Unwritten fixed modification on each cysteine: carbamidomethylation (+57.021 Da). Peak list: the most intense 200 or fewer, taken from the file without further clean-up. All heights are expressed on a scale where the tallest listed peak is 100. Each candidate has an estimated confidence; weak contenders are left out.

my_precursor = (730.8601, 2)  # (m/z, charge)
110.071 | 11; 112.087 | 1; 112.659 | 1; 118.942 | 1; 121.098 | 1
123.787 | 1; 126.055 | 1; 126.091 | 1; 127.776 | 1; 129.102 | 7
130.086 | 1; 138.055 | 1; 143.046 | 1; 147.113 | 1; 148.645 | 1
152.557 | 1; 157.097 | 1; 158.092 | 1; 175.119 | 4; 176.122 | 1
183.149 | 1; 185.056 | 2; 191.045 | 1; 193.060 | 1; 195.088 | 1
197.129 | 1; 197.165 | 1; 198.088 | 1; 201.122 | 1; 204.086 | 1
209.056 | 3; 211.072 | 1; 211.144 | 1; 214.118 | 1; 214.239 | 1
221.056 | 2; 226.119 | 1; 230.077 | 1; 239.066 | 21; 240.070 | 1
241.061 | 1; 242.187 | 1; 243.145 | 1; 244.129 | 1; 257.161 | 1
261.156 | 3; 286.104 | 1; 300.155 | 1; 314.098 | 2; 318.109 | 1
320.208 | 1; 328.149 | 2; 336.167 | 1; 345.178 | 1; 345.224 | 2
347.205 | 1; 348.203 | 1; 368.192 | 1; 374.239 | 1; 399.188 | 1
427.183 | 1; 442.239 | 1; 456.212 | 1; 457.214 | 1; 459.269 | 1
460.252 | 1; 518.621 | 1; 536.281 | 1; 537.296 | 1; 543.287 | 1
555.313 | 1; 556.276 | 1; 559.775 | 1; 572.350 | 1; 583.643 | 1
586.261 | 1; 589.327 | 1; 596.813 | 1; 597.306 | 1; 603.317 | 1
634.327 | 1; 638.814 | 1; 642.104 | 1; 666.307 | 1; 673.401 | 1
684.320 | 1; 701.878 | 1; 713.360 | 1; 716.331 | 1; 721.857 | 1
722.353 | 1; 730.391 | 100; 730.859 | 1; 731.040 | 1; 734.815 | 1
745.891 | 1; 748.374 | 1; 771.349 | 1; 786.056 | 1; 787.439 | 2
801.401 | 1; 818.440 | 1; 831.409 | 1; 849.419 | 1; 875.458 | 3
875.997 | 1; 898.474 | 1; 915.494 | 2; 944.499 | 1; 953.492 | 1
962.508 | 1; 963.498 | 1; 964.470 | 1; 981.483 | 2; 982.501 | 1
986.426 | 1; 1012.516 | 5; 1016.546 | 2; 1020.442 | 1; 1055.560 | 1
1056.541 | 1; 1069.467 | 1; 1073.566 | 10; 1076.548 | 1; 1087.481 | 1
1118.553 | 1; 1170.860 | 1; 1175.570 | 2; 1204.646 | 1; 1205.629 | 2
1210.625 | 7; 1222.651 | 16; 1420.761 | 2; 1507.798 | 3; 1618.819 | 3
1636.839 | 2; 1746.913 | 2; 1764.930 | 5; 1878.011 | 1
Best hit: ESPLHGTQNTINK + a sodium ion in place of a proton (+21.982 Da) (site open) (0.85)
From protein: Avidin (AVD, P02701) | Location: 70-82
What each peak is: 147.113 = y1 +K, 261.156 = y2 +N, 374.239 = y3 +I, 589.327 = y5 +NT, 818.440 = y7 +TQ, 875.458 = y8 +G, 1012.516 = y9 +H, 1222.651 = y11 +PL, 239.066 = b2 +E(+21.98)S, 586.261 = b5 +PLH, 986.426 = b9, 1087.481 = b10 +T, 129.102 = y1-H2O, 130.086 = y1-NH3, 243.145 = y2-H2O, 244.129 = y2-NH3, 801.401 = y7-NH3, 1204.646 = y11-H2O, 1205.629 = y11-NH3, 603.317 = y11-NH3++, 221.056 = b2-H2O, 318.109 = b3-H2O, 1069.467 = b10-H2O, 211.072 = a2, 721.857 = parent-H2O++, 722.353 = parent-NH3++, 730.859 = parent++, 183.149 = int(PL-CO), 195.088 = int(HG), 211.144 = int(PL), 348.203 = int(PLH), 634.327 = int(PLHGTQ), 110.071 = imm. H, 240.070 = b2 M+1

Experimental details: In terms of species, the sample is from Homo sapiens. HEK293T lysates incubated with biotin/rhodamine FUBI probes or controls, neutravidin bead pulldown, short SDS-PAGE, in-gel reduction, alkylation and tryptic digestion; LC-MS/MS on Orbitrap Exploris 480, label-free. Experimental condition: strain: HEK293T; material: cell lysate pulldown; extract: neutravidin affinity pulldown. Enzyme used for proteolysis: trypsin. Data were collected on Orbitrap Exploris 480. Peaks come from MaxQuant's processed lists, in which most multiply charged fragments are given as 1+.